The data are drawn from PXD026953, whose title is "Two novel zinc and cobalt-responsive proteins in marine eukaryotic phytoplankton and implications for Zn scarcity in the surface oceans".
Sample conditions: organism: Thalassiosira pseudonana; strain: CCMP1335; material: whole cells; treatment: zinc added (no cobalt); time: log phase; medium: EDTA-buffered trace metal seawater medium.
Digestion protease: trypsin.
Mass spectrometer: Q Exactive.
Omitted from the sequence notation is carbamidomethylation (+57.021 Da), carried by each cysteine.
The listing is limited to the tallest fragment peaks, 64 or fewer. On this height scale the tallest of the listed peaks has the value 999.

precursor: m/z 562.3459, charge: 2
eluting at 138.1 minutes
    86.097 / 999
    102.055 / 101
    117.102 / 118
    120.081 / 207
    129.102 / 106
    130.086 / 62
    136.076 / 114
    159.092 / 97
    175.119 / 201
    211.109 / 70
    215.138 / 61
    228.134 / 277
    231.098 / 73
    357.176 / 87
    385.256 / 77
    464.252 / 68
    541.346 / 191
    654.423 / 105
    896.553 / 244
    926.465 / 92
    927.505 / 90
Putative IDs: {"VQELLGVPIR": "99%"}
Molecular formula: C51H90N14O14 | Calculated monoisotopic mass: 1122.6761 Da | Intensity explained: 68% | Bond coverage: 6 of 9 | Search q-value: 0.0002 | Precursor neutral mass: 1122.677 Da | Stretches of unproven order: V1-Q2, G6-V7, P8-I9
Annotated peaks: 175.119 [y1] | 385.256 [y3] | 541.346 [y5] | 654.423 [y6] | 896.553 [y8] | 228.134 [b2] | 357.176 [b3] | 211.109 [b2-NH3] | 86.097 [immonium L/I] | 102.055 [immonium E]